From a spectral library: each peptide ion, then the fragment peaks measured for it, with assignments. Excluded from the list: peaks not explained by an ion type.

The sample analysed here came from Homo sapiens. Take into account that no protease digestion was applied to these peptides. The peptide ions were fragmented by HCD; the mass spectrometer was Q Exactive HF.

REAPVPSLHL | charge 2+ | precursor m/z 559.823
84.05,14 imm(E-H2O);
86.10,279 imm(L/I);
102.06,21 imm(E);
110.07,999 imm(H);
132.10,40 y1;
167.08,19 internal PS-H2O;
173.09,21 internal EA-CO;
185.09,22 internal PS;
201.09,26 internal EA;
201.12,13 internal SL;
251.15,102 y2-H2O;
269.16,434 y2;
286.15,10 b2;
357.19,16 b3;
360.19,29 b7-H2O^2+;
382.25,26 y3;
416.74,14 b8-H2O^2+;
435.23,18 internal PSLH;
469.28,11 y4;
494.27,114 b9^2+;
525.32,53 a5;
550.82,26 p-H2O^2+;
553.31,162 b5;
566.33,73 y5;
709.40,16 a7;
719.39,52 b7-H2O;
737.40,118 b7;
822.48,278 a8;
832.47,12 b8-H2O;
850.48,368 b8
Estimated confidence: confident, 99%

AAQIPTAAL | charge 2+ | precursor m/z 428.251
70.07,207 imm(P);
84.05,59 imm(Q-NH3);
86.10,999 imm(L/I);
101.07,382 imm(Q);
115.09,141 a2;
132.10,651 y1;
143.08,295 b2;
185.13,254 y2-H2O;
203.14,288 y2;
252.13,88 internal PTA-H2O;
270.14,106 internal PTA;
271.14,370 b3;
313.19,182 internal AQI;
341.18,167 internal PTAA;
356.23,36 a4;
384.22,110 b4;
472.28,107 y5;
653.36,35 b7
Estimated confidence: probable, 95%

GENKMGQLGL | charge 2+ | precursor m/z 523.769
84.05,101 imm(E-H2O);
84.08,238 imm(K-NH3);
86.10,999 imm(L/I);
87.06,81 imm(N);
101.07,60 imm(Q);
102.06,72 imm(E);
104.05,36 imm(M);
132.10,319 y1;
159.08,237 a2;
171.11,89 y2-H2O;
186.09,48 internal GQ;
187.07,183 b2;
189.12,367 y2;
243.15,39 internal NK;
299.17,27 internal GQL;
302.21,50 y3;
317.13,62 internal MGQ;
429.21,22 b4;
430.21,29 internal MGQL;
542.24,39 b5-H2O;
560.25,39 b5;
617.27,25 b6;
728.31,25 b7-NH3;
745.33,88 b7;
746.42,19 y7;
860.47,37 y8
Estimated confidence: confident, 99%